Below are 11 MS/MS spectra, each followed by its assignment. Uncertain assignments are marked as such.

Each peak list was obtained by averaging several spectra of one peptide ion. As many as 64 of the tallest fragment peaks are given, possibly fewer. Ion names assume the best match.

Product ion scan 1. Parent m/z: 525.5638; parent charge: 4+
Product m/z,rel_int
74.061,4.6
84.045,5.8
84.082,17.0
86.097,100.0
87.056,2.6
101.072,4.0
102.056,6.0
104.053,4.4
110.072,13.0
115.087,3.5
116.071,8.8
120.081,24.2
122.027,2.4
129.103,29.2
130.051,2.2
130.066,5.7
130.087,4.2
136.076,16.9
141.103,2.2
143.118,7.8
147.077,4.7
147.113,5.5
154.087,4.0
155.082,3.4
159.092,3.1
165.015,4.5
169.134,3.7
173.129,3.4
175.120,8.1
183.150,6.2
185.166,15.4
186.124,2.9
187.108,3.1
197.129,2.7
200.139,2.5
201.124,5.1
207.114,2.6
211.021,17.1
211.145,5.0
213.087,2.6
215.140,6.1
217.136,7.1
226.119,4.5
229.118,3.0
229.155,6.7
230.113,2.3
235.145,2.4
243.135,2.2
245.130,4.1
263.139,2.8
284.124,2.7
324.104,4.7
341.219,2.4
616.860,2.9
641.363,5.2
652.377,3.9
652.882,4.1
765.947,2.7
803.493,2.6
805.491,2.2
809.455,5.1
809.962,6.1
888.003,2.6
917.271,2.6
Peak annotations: 74.06 imm. T; 84.05 imm. E-H2O; 84.08 imm. K-NH3; 86.10 imm. L/I; 102.06 imm. E; 136.08 imm. Y; 175.12 y1; 185.17 a2; 616.86 y10^2; 652.38 y11^2; 652.88 y11^2 iso1; 765.95 y14^2; 809.46 y15^2; 809.96 y15^2 iso1
Best hit: IVLGVSGGIAAYKTPELVRR (90%)

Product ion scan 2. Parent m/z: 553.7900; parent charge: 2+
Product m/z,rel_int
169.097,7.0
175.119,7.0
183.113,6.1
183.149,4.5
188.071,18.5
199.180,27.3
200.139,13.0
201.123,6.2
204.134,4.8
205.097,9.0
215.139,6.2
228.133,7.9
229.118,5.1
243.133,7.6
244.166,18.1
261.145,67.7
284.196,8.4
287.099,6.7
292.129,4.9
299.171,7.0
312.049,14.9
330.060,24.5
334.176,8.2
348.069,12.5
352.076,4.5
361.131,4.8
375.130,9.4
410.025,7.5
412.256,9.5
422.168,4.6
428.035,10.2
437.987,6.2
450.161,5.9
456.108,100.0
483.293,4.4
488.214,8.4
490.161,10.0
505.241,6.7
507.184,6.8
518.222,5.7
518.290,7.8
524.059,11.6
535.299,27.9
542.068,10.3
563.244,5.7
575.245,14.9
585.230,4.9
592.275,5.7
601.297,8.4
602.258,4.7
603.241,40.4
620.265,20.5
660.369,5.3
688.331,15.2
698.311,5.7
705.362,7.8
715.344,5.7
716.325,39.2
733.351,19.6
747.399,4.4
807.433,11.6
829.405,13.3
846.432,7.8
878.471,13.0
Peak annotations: 201.12 a2; 229.12 b2; 243.13 y2-H2O; 261.15 y2; 284.20 internal-GII; 287.10 internal-DGN; 334.18 internal-YGI; 450.16 internal-DGNY; 563.24 b5; 592.28 a6; 602.26 b6-H2O; 603.24 b6-NH3; 620.27 b6; 705.36 a7; 715.34 b7-H2O; 716.33 b7-NH3; 733.35 b7; 829.41 b8-NH3; 846.43 b8; 878.47 y8
Best hit: IDGNYGIILE (99%)

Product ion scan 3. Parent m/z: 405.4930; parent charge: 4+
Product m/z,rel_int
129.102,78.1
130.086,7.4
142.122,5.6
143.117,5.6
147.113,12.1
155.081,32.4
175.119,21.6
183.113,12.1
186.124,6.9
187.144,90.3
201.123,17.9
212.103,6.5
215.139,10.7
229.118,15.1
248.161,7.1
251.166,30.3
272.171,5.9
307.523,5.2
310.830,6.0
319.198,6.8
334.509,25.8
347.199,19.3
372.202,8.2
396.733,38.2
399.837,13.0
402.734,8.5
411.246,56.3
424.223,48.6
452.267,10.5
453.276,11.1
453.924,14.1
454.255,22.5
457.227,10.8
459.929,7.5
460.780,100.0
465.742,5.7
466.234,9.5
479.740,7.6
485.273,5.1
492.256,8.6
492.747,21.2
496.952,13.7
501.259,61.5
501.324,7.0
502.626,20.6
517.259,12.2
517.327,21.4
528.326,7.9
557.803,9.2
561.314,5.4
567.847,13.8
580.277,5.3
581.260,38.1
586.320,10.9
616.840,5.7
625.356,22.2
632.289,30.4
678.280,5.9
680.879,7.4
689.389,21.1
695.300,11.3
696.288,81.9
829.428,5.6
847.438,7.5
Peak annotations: 129.10 y1-H2O; 130.09 y1-NH3; 147.11 y1; 307.52 y7^3; 402.73 y6-NH3^2; 411.25 y6^2; 452.27 y7-NH3^2; 459.93 y11^3; 460.78 y7^2; 485.27 b4; 502.63 y12^3; 517.33 y8^2; 528.33 y4; 567.85 y9^2; 586.32 b5; 616.84 y10-NH3^2; 625.36 y10^2; 680.88 y11-NH3^2; 689.39 y11^2
Best hit: IKQDTIVHRPQRK (99%)

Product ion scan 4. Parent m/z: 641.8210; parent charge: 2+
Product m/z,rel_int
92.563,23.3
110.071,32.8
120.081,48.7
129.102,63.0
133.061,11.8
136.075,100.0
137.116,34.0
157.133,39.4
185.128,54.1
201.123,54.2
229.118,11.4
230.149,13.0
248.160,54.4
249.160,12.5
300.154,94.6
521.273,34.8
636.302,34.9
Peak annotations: 129.10 y1-H2O; 136.08 imm. Y; 157.13 a2; 185.13 b2; 201.12 internal-DI-CO; 229.12 internal-DI; 230.15 y2-H2O; 248.16 y2; 249.16 y2 iso1; 300.15 b3; 521.27 y5; 636.30 y6
Best hit: IADIYAN[Deamidated]CGITK (90%)

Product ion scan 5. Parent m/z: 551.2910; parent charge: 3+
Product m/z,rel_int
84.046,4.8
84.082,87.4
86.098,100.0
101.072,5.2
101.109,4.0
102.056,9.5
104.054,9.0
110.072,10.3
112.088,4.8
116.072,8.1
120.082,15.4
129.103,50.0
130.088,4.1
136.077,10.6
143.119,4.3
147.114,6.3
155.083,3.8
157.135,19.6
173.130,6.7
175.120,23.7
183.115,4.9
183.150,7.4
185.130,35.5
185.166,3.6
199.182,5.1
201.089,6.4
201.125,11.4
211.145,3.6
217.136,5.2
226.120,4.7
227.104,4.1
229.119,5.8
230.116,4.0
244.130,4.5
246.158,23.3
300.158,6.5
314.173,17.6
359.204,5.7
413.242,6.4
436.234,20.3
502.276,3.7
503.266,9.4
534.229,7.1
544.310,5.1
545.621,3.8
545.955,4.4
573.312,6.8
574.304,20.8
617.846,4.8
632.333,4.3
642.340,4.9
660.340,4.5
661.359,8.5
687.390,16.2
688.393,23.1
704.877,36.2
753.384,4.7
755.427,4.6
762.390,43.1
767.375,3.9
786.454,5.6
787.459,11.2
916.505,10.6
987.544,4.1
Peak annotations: 84.05 imm. E-H2O; 84.08 imm. K-NH3; 86.10 imm. L/I; 101.07 imm. Q; 101.11 a1; 102.06 imm. E; 104.05 imm. M; 112.09 imm. R-NH3; 120.08 imm. F; 175.12 y1; 201.09 b4-NH3^2; 226.12 b2-H2O; 227.10 b2-NH3; 244.13 b2; 314.17 internal-LEA; 544.31 y9^2; 545.62 precursor-NH3^3; 545.96 precursor-NH3^3 iso1; 617.85 y10^2; 642.34 y5-NH3; 661.36 y11^2; 704.88 y12^2; 753.38 y13-H2O^2; 755.43 y6-NH3; 762.39 y13^2
Best hit: KDSSFAMLLEAQRR (90%)

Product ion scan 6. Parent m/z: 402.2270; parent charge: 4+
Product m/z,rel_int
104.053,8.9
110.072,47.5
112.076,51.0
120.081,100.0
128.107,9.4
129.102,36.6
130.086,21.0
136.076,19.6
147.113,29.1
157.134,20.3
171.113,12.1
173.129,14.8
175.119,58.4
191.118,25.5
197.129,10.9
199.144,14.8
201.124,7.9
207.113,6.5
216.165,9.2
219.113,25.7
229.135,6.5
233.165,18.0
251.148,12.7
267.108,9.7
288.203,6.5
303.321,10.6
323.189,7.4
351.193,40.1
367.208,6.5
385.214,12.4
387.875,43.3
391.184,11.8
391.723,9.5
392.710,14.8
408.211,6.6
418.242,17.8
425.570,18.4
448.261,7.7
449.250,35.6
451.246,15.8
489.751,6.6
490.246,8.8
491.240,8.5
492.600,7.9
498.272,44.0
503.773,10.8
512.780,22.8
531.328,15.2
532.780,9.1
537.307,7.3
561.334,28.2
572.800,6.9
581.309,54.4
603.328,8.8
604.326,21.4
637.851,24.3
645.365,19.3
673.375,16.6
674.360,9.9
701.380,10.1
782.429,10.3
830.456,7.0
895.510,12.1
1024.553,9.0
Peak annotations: 110.07 imm. H; 120.08 imm. F; 175.12 y1; 191.12 internal-FA-CO; 219.11 internal-FA; 233.17 a2; 251.15 internal-LH; 267.11 internal-HE; 323.19 y5^2; 387.88 y9^3; 391.72 y6^2; 418.24 y3; 425.57 y10^3; 448.26 y7^2; 449.25 y11^3; 498.27 y12^3; 503.77 y8-H2O^2; 512.78 y8^2; 531.33 y4; 572.80 y9-NH3^2; 581.31 y9^2; 637.85 y10^2; 645.37 y5; 673.38 y11^2; 782.43 y6; 895.51 y7; 1024.55 y8
Best hit: IFALHELHNLKDR (99%)

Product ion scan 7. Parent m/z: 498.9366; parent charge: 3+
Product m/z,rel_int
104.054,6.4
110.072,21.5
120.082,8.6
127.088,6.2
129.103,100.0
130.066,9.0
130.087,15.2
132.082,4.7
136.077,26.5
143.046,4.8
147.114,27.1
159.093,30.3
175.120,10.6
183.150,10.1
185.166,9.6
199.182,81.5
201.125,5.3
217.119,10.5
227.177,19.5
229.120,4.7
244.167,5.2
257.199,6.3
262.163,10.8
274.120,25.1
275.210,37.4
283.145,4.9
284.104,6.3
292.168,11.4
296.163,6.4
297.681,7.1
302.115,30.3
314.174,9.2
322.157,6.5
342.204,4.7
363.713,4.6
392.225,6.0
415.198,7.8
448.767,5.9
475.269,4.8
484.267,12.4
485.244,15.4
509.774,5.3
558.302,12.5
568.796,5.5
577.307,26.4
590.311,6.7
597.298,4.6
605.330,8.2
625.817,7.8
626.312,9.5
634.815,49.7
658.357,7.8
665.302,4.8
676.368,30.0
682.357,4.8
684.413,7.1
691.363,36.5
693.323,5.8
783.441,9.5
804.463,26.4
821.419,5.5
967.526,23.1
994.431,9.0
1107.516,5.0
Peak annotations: 129.10 y1-H2O; 130.09 y1-NH3; 136.08 imm. Y; 147.11 y1; 159.09 imm. W; 199.18 a2; 201.13 internal-LD-CO; 227.18 b2; 229.12 internal-LD; 257.20 y2-H2O; 274.12 internal-DW-CO; 275.21 y2; 292.17 internal-YK; 302.12 internal-DW; 342.20 b3; 415.20 internal-LDW; 484.27 y8^2; 568.80 y9-NH3^2; 577.31 y9^2; 605.33 y5; 625.82 y10-H2O^2; 626.31 y10-NH3^2; 658.36 y6-H2O; 676.37 y6; 682.36 y11-H2O^2; 804.46 y7; 967.53 y8
Best hit: ILDWYKANTDKK (99%)

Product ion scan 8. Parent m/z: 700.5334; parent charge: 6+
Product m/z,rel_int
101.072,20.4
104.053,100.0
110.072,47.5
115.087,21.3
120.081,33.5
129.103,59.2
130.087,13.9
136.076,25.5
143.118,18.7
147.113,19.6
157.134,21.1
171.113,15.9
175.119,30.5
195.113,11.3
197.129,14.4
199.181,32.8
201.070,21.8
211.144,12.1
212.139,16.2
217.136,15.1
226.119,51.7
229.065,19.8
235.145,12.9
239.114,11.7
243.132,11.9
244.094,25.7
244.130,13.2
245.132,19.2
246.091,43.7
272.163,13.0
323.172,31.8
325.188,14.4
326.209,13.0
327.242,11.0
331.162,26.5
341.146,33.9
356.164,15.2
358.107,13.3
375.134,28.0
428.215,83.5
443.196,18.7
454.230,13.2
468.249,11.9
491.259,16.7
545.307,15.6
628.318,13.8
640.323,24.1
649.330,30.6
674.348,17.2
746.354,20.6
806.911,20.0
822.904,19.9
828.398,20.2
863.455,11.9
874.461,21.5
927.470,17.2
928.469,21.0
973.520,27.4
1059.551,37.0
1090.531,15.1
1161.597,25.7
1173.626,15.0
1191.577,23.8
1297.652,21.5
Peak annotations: 101.07 imm. Q; 110.07 imm. H; 136.08 imm. Y; 175.12 y1; 491.26 y5; 628.32 y6; 822.90 y15^2; 828.40 y8; 863.46 b17-H2O^2; 927.47 y9; 1090.53 y10; 1191.58 y11
Best hit: ISYTAPSVDAQARAIAQAQRLAGLTPQDITYVEAHGTGTR (60%)

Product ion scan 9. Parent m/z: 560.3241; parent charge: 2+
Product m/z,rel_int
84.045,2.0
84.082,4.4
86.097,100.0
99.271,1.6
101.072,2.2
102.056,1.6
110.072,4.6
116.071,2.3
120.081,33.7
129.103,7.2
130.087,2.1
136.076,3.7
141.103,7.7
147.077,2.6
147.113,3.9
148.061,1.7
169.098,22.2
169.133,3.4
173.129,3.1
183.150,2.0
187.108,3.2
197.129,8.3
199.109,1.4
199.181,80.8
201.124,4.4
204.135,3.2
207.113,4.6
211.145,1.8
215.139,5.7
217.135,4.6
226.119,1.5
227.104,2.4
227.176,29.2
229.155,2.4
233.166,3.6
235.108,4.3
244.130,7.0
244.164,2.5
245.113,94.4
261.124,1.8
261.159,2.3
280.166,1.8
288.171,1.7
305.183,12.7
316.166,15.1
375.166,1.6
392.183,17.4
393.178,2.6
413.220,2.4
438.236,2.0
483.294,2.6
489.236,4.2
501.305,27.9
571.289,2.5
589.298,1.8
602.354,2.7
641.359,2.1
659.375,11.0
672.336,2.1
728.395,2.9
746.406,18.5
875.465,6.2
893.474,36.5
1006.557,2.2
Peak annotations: 84.08 imm. K-NH3; 86.10 imm. L/I; 120.08 imm. F; 129.10 y1-H2O; 130.09 y1-NH3; 147.11 y1; 169.13 internal-PV-CO; 173.13 internal-VT-CO; 187.11 y2-NH3; 197.13 internal-PV; 199.11 internal-TP; 199.18 a2; 201.12 internal-VT; 204.14 y2; 207.11 internal-FS-CO; 227.18 b2; 233.17 internal-IF-CO; 235.11 internal-FS; 261.16 internal-IF; 305.18 y3; 393.18 internal-FSGT; 438.24 y9-H2O^2; 483.29 y5-H2O; 501.31 y5; 602.35 y6; 641.36 y7-H2O; 659.38 y7; 728.40 y8-H2O; 746.41 y8; 875.47 y9-H2O; 893.47 y9; 1006.56 y10
Best hit: IIFSGTPVTGK (99%)

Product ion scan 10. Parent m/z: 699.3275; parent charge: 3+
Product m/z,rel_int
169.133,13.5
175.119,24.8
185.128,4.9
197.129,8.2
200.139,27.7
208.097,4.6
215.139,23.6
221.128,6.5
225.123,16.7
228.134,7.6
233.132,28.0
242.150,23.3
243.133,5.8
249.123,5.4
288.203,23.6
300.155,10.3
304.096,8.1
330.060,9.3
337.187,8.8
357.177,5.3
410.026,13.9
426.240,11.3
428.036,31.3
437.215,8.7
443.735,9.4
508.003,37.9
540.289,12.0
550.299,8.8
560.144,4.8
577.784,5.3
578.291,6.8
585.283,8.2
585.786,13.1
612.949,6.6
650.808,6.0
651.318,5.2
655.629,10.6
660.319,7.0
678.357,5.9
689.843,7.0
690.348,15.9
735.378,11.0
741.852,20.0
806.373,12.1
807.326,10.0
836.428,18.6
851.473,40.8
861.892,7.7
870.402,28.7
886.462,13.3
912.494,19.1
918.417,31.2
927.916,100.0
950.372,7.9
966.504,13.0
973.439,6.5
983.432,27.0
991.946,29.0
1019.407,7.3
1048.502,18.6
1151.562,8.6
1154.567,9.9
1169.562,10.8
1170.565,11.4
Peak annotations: 175.12 y1; 225.12 b2-NH3; 242.15 b2; 357.18 b3; 437.22 y3; 550.30 y4; 651.32 y11-H2O^2; 660.32 y11^2; 678.36 y5; 735.38 y6; 741.85 y12^2; 806.37 y13^2; 836.43 y7; 861.89 y14-NH3^2; 870.40 y14^2; 927.92 y15^2; 983.43 y16-NH3^2; 991.95 y16^2; 1048.50 precursor^2
Best hit: IQDQEYRDPDTGQLFDR (99%)

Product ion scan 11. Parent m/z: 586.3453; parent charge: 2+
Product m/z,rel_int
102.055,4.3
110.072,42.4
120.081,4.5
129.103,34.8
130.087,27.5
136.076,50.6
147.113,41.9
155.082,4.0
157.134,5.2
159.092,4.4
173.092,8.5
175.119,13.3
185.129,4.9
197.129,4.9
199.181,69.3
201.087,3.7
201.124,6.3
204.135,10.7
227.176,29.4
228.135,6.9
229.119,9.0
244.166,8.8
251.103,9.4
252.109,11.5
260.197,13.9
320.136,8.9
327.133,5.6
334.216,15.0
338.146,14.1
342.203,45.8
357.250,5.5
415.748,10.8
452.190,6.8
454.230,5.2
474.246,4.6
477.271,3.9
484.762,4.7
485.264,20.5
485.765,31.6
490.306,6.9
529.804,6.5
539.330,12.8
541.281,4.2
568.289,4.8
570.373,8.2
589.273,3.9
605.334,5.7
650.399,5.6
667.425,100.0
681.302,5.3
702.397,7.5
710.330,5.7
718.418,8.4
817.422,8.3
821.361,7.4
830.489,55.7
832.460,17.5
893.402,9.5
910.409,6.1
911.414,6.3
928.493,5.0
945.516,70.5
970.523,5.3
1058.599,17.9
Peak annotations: 129.10 y1-H2O; 130.09 y1-NH3; 136.08 imm. Y; 147.11 y1; 155.08 internal-PG; 199.18 a2; 201.12 internal-LD-CO; 227.18 b2; 229.12 internal-LD; 260.20 y2; 334.22 y6^2; 342.20 b3; 357.25 y3; 415.75 y7^2; 474.25 internal-YPGR; 529.80 y9^2; 570.37 y5; 650.40 y6-NH3; 667.43 y6; 830.49 y7; 928.49 y8-NH3; 945.52 y8; 1058.60 y9
Best hit: ILDYPGRPLK (99%)

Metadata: The biological source of the sample is Escherichia coli. The technique used to fragment the peptides was HCD.